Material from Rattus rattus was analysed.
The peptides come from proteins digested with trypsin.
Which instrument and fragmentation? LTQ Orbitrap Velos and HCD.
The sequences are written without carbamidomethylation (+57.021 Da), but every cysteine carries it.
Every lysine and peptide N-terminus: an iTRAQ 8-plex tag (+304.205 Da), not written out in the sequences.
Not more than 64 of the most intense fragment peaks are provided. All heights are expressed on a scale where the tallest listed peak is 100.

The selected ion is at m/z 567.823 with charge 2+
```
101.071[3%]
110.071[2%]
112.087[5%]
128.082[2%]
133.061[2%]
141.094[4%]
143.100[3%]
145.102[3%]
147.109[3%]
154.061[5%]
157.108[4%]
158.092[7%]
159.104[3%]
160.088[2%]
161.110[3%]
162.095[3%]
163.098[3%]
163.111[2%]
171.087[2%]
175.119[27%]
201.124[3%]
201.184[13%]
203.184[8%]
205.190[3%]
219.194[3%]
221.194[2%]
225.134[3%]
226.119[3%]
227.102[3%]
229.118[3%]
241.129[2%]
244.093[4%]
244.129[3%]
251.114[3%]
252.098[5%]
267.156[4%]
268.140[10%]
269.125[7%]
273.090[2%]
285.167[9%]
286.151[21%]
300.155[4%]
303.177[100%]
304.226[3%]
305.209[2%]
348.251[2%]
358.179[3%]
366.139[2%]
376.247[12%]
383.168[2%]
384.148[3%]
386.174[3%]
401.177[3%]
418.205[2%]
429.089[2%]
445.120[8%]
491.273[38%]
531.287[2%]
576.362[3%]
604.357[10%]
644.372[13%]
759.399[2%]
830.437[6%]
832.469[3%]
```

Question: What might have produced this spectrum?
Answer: ADLLDQR
Est. probability: 99%

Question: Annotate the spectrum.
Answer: 303.18 y2; 491.27 b2; 175.12 y1; 286.15 y2-NH3; 644.37 y5; 376.25 b1; 604.36 b3; 285.17 y2-H2O; 158.09 y1-NH3; 112.09 imm(R-NH3); 244.09 DQ internal; 157.11 y1-H2O; 401.18 y3-NH3; 832.47 b5; 229.12 DL internal; 576.36 a3; 201.12 DL-CO internal; 101.07 imm(Q); 418.21 y3; 305.21 tag ion; 759.40 y6; 531.29 y4; 348.25 a1

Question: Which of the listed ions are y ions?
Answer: y1, y2, y3, y4, y5 and y6.

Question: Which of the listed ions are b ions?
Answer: b1, b2, b3 and b5.

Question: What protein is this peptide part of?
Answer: Ras-related protein Rab-27B (Rab27b, Q99P74, Rattus norvegicus), residues 135 to 141.

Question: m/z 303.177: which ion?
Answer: The identity of the m/z 303.177 peak is y2: the last 2 residues (QR), charge 1+.